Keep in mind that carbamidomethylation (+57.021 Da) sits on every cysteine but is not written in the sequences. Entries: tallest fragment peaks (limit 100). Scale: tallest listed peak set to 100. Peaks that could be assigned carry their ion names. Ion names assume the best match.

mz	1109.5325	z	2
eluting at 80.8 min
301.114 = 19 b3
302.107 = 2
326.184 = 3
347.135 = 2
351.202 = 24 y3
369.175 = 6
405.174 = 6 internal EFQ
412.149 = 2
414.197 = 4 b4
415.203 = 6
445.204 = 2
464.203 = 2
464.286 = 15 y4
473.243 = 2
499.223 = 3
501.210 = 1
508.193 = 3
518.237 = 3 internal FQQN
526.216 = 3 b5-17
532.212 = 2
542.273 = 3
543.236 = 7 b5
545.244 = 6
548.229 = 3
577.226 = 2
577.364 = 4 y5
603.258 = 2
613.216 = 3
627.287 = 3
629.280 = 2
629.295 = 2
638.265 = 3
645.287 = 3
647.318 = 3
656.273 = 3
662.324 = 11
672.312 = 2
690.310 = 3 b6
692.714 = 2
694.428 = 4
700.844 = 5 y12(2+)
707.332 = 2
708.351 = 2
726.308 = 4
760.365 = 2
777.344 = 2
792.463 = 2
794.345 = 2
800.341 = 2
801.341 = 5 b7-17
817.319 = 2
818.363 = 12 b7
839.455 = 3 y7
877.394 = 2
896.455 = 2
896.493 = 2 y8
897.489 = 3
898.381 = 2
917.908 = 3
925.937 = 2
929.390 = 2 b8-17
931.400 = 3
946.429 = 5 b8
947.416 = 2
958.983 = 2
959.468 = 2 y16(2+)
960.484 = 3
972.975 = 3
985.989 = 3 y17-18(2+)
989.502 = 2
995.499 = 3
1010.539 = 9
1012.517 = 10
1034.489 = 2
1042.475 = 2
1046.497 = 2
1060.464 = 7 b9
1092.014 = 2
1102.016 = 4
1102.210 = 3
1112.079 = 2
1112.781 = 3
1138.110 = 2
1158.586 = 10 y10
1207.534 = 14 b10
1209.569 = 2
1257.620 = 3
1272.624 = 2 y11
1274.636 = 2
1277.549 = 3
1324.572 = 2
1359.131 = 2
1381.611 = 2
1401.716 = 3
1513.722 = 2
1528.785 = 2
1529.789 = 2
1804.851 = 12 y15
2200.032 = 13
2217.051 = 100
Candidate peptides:
1. DNAIEFQQNFN(deam)GDFLLFGK [probable, 90%]
PTMs: deamidation on N11
Cleavages seen: 13 of 18
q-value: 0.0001
Protein: TonB-dependent siderophore receptor (Fjoh_4221, A5FC34)
Protein positions: 429-447
Organism: Flavobacterium johnsoniae
Precursor neutral mass: 2217.050 Da

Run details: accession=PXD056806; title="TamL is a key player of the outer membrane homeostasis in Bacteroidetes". The biological source of the sample is Flavobacterium johnsoniae. Conditions of this sample: medium: CYE medium. Protein digestion was performed with trypsin. Acquisition was done on timsTOF Pro.